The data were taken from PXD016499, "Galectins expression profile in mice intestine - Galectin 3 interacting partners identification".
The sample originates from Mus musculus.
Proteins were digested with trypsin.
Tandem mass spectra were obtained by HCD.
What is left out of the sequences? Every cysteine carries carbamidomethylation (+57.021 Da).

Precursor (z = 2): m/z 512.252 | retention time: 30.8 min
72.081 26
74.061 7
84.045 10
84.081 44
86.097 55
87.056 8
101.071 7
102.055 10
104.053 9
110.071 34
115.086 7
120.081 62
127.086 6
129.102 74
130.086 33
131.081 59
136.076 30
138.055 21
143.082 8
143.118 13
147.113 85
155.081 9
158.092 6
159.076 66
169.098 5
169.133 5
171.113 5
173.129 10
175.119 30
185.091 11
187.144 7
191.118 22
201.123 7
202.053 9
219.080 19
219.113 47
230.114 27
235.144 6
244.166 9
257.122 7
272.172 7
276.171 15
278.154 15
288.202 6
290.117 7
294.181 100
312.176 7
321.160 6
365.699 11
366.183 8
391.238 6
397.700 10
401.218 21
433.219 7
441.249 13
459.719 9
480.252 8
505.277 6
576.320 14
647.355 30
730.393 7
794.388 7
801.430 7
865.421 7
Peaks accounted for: y1 (147.11), y2 (278.15), y3 (391.24), y4 (505.28), y5 (576.32), y6 (647.36), y7 (794.39), y7++ (397.70), y8 (865.42), y8++ (433.22), b2 (159.08), b3 (230.11), y1-H2O (129.10), y1-NH3 (130.09), y7-CH4SO (730.39), y7-CH4SO++ (365.70), y8-CH4SO (801.43), y8-CH4SO++ (401.22), a2 (131.08), parent-CH4SO++ (480.25), int(AAM(+15.99)) (290.12), immonium K-NH3 (84.08), immonium L/I (86.10), immonium N (87.06), immonium M (104.05)
Best hit: SAAM(+15.99)AANLMK, 99%
Mods: oxidation on M4
Monoisotopic mass: 1022.4889 Da
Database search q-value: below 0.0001
Stretches of unproven order: S1-A2